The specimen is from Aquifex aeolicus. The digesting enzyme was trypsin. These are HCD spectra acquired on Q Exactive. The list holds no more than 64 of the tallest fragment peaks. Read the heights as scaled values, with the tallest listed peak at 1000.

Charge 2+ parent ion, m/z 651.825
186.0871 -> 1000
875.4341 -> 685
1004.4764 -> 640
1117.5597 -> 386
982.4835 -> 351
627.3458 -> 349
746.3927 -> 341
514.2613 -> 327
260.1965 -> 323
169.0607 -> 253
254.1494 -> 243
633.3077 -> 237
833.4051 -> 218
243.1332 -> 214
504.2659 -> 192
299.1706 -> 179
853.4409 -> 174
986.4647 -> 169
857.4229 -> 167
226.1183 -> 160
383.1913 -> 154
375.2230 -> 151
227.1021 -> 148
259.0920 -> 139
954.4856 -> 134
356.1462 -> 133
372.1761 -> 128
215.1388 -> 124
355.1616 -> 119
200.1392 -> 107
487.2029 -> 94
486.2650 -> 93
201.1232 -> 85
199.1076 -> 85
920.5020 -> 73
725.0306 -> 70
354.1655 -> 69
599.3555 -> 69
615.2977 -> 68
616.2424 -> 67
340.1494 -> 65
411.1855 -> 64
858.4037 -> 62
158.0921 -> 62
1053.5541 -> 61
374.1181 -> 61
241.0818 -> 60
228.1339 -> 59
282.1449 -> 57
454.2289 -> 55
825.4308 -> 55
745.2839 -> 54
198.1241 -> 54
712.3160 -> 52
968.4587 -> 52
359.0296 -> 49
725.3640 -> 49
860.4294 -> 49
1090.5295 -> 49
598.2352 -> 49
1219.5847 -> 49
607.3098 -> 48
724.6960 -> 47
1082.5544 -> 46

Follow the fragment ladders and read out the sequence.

The precursor ion at m/z 651.825 carries charge 2+, so its neutral mass is 1301.635 Da.

y series, C-terminal residue first, counted from water plus a proton (19.018):
y2 260.1965: +241.1787 = possibly K + L/I (order not shown)
y3 375.2230: +115.0265 = D
y4 504.2659: +129.0429 = E
y5 633.3077: +129.0418 = E
y6 746.3927: +113.0850 = L/I
y7 875.4341: +129.0414 = E
y8 1004.4764: +129.0423 = E
y9 1117.5597: +113.0833 = L/I
Beyond the last y ion, up to the whole peptide (MH+): 185.08 = possibly A + N, or G + Q (order not shown)

From the N-terminus, the b series, with one proton (1.007) as its origin:
b2 186.0871: +185.0798 = possibly A + N, or G + Q (order not shown)
b3 299.1706: +113.0835 = L/I

Putting the steps together: [185.0798 Da]LEELEED[241.1787 Da]. This is not a full sequence. Any L could be I.

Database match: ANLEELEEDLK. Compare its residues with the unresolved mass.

185.0798 Da is AN, whose residues add up to 185.080.
241.1787 Da is LK, whose residues add up to 241.179.
Peptide mass: 1301.635 Da (calculated).

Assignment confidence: very high
Matched peaks: 260.1965 (y2) | 375.2230 (y3) | 504.2659 (y4) | 633.3077 (y5) | 746.3927 (y6) | 875.4341 (y7) | 1004.4764 (y8) | 1117.5597 (y9) | 186.0871 (b2) | 299.1706 (b3) | 615.2977 (y5-H2O) | 857.4229 (y7-H2O) | 858.4037 (y7-NH3) | 986.4647 (y8-H2O) | 169.0607 (b2-NH3) | 282.1449 (b3-NH3) | 411.1855 (b4-NH3) | 158.0921 (a2) | 200.1392 (int NL-CO) | 215.1388 (int LE-CO) | 228.1339 (int NL) | 241.0818 (int EE-H2O) | 243.1332 (int LE) | 259.0920 (int EE) | 354.1655 (int LEE-H2O) | 372.1761 (int LEE) | 374.1181 (int EED) | 487.2029 (int LEED)
Probably mixed in: VREEIPEEVPQEVEEIKEEKPEMSEIK/5 at m/z 651.33, with 514.2613 (b4) | 607.3098 (y5) | 627.3458 (b5) | 833.4051 (y7) | 853.4409 (b7) | 982.4835 (b8) | 1219.5847 (y10)